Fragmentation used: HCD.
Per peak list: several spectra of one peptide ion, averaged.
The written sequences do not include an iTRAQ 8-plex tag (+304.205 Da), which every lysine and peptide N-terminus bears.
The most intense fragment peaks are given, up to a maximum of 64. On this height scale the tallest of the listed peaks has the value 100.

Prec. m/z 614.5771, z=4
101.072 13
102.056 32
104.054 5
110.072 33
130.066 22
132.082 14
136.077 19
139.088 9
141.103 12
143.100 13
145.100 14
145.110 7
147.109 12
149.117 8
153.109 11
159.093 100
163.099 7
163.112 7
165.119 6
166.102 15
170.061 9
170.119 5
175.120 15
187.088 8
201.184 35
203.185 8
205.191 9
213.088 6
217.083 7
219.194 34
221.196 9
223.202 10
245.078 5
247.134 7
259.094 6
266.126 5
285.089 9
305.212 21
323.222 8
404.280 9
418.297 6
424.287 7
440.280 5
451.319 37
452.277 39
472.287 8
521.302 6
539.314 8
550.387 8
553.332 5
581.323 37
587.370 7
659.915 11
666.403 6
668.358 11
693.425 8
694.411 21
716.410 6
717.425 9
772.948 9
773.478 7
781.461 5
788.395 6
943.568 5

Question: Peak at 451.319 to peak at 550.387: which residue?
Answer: A difference of 99.068 is observed; it matches valine (V), residue mass 99.068.

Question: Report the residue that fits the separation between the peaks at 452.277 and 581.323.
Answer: The spacing comes out at 129.046. That corresponds to glutamate (E), residue mass 129.043.

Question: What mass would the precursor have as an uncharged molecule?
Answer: 2454.279 Da = 4 × (m/z − 1.00728).

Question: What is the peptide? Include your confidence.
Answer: FELWDETTWHQQVK
Estimated confidence: 99%

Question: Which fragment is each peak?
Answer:
* 101.072 = imm Q
* 102.056 = imm E
* 110.072 = imm H
* 159.093 = imm W
* 305.212 = tag ion
* 424.287 = a1
* 451.319 = y1
* 452.277 = b1
* 472.287 = y5++
* 550.387 = y2
* 553.332 = a2
* 581.323 = b2
* 666.403 = a3
* 694.411 = b3
* 788.395 = y10++
* 943.568 = y5

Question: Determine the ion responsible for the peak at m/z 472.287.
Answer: The peak at m/z 472.287 is the ion y5++, which here means the last 5 residues (HQQVK), charge 2+.

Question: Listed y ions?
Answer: y1, y2, y5 and y10.

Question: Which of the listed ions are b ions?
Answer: b1, b2 and b3.